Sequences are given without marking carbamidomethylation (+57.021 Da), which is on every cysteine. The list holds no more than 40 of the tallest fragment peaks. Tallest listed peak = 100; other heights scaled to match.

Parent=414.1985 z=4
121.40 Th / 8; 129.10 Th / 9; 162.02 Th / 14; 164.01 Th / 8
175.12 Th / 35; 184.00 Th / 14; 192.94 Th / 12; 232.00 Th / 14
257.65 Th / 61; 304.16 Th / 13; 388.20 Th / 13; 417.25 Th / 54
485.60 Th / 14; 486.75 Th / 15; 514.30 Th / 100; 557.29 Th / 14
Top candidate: DYAAYNVLDDPELR
Assignment confidence: 60%
Fragment ions:
y1 175.12
y4 2+ 257.65
y3 417.25
y4 514.30

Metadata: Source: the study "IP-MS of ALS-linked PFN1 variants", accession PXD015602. Sample from Homo sapiens. enzyme=trypsin. MS2 spectra: HCD, acquired on Q Exactive.